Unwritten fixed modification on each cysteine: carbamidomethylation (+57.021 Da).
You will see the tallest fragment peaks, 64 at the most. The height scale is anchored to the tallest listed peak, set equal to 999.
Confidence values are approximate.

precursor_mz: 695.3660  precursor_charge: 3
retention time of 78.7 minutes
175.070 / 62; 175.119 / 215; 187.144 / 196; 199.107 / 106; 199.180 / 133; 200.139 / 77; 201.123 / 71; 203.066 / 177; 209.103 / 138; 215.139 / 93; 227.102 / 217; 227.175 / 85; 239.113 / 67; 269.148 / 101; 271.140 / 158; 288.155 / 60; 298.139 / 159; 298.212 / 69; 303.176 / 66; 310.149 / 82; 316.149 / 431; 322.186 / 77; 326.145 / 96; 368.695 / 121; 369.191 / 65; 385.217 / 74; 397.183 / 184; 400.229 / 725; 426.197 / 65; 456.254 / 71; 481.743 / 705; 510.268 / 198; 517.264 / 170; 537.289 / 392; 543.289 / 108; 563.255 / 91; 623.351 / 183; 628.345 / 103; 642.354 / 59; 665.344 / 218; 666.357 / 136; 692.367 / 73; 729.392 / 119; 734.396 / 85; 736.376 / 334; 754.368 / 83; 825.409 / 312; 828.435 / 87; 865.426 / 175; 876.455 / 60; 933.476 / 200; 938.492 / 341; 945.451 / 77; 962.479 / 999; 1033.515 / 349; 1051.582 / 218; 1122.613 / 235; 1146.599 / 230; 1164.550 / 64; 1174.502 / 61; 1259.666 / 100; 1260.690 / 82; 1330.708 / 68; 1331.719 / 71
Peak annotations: y1 +R 175.119; y2 +Q 303.176; y3 +P 400.229; y4 +H 537.289; y4^2 269.148; y5 +Q 665.344; y6 +A 736.376; y6^2 368.695; y7 +E 865.426; y8 +P 962.479; y8^2 481.743; y9 +A 1033.515; y9^2 517.264; y10 +L 1146.599; y12 +AL 1330.708; y13^2 +H 734.396; y15^2 +ST 828.435; y18^3 +DLI 666.357; b2 +SD 203.066; b3 +L 316.149; b7 754.368; b8 +A 825.409; b9 +L 938.492; b10 +L 1051.582; b11 +A 1122.613; y8-NH3 945.451; y16-NH3^2 876.455; b3-H2O 298.139; a2 175.070; a3 288.155; int(PE-CO) 199.107; int(LI-CO) 199.180; int(IS) 201.123; int(HA) 209.103; int(PE) 227.102; int(LI) 227.175; int(TH) 239.113; int(ALL) 298.212; int(THA) 310.149; int(HAL) 322.186; int(STH) 326.145; int(STHA) 397.183; int(PEAQ) 426.197; int(PEAQH) 563.255; y12 iso1 1331.719
Hits:
  SDLISTHALLAPEAQHPQR (99%)
Modified residues: none
Mass error: -2.3 ppm
Intensity explained: 81%
Source protein: Serine protease (SPO2645, Q5LQ51)
Location: 24-42
Protein's organism: Ruegeria pomeroyi
Order not shown by the fragments: S5-T6
Probable co-eluting peptide: VGNIDYAEAHEGYSGNTAGFSVSAHTK [z=4] - b3 271.140; y3 385.217; y4 456.254; y5 543.289; y6 642.354; y7 729.392; y9 933.476

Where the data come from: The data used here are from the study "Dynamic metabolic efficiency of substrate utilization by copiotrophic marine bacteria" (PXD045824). Species in the dataset: Alteromonas macleodii and Ruegeria pomeroyi DSS-3. Conditions of this sample: strain: DSS-3; material: cells; medium: acetate. Protein digestion was performed with trypsin. The mass spectrometer used for acquisition was Orbitrap Fusion.